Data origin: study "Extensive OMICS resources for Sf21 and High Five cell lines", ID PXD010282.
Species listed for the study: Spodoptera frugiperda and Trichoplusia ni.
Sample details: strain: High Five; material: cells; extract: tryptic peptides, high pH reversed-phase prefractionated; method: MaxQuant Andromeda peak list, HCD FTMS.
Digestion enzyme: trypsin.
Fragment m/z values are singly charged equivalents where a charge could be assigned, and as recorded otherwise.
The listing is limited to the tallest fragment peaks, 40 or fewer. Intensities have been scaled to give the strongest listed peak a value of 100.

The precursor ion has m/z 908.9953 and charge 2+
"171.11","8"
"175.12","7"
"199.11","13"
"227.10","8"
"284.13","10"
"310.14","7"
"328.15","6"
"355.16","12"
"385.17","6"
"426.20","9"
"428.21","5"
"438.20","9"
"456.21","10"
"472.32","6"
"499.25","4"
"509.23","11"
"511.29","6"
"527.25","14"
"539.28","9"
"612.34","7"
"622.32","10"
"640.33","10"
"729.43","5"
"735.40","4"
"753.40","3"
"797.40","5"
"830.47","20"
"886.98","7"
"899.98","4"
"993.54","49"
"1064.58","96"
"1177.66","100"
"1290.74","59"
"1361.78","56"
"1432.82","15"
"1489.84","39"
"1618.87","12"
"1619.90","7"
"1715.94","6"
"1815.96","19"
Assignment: TPEGAALLAYTQELALR (leaning, 65%); alternatively TPEGAAILAYTQELALR (doubtful, 35%)
Measured neutral mass: 1815.976 Da
Labelled peaks for the first candidate:
m/z 171.11: a2
m/z 175.12: y1
m/z 199.11: b2
m/z 227.10: int(PE)
m/z 284.13: int(PEG)
m/z 310.14: b3-18
m/z 328.15: b3
m/z 355.16: int(PEGA)
m/z 385.17: b4
m/z 426.20: int(PEGAA)
m/z 428.21: a5
m/z 438.20: b5-18
m/z 456.21: b5
m/z 472.32: y4
m/z 499.25: a6
m/z 509.23: b6-18
m/z 527.25: b6
m/z 539.28: int(PEGAAL)
m/z 612.34: a7
m/z 622.32: b7-18
m/z 640.33: b7
m/z 729.43: y6
m/z 735.40: b8-18
m/z 830.47: y7
m/z 993.54: y8
m/z 1064.58: y9
m/z 1177.66: y10
m/z 1290.74: y11
m/z 1361.78: y12
m/z 1432.82: y13
m/z 1489.84: y14
m/z 1618.87: y15
m/z 1715.94: y16